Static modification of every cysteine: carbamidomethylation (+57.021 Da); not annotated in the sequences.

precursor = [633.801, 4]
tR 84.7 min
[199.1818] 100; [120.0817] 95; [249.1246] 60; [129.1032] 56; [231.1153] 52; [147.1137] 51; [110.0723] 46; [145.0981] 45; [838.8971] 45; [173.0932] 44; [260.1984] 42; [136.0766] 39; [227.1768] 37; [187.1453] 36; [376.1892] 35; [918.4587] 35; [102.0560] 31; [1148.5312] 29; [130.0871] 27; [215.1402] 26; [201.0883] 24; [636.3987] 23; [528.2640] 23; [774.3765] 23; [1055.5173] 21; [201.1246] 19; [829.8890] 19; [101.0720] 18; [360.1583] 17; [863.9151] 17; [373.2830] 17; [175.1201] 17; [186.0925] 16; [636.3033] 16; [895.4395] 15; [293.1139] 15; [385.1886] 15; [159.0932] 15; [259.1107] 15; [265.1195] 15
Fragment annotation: 120.0817: imm F, 249.1246: a2, 129.1032: y1-H2O, 147.1137: y1, 110.0723: imm H, 260.1984: y2, 187.1453: y3^2+, 102.0560: a1, 1148.5312: y9, 130.0871: y1-NH3, 101.0720: imm Q, 360.1583: b3-H2O, 863.9151: y14^2+, 373.2830: y3, 159.0932: imm W, 259.1107: b2-H2O
Proposed sequence: EFTAEEVAQHNKPGDCWCIIK
ID confidence: 90%
Modifications: only the fixed ones
Intensity explained: 44%
Backbone bonds with an ion: 5 of 20
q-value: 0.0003
From protein: Fumarate reductase (OSM2, Q5AKX2)
Measured neutral mass: 2531.175 Da

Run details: The sample under study is from Candida albicans. Sample conditions: material: isolated mitochondria; extract: FASP trypsin digest. Proteolytic enzyme: trypsin. The spectra come from LTQ Orbitrap Elite, and fragmentation was by HCD.